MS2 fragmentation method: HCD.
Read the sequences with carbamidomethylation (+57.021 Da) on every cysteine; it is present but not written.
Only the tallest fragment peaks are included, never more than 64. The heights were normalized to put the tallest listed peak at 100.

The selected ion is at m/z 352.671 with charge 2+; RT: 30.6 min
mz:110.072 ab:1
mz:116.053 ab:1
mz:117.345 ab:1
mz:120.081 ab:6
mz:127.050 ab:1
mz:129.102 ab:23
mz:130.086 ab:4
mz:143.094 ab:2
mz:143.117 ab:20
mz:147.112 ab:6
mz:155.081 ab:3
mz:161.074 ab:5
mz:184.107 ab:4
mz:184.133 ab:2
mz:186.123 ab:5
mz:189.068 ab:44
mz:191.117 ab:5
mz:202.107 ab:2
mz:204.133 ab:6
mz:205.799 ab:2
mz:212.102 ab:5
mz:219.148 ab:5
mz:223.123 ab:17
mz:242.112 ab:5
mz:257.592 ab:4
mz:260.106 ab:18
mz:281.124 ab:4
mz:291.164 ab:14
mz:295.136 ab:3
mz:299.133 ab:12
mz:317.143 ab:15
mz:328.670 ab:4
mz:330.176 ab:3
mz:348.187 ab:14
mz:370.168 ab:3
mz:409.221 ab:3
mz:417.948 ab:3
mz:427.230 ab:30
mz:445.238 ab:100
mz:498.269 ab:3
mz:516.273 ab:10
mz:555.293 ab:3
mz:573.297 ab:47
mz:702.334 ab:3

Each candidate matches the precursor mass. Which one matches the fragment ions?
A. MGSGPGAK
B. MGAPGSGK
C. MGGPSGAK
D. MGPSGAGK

Answer B: MGAPGSGK.

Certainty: 99%
Peaks accounted for:
147.112  y1
204.133  y2
291.164  y3
348.187  y4
445.238  y5
223.123  y5^2
516.273  y6
573.297  y7
189.068  b2
260.106  b3
129.102  y1-H2O
130.086  y1-NH3
186.123  y2-H2O
330.176  y4-H2O
427.230  y5-H2O
498.269  y6-H2O
161.074  a2
155.081  internal-PG
242.112  internal-PGS
299.133  internal-PGSG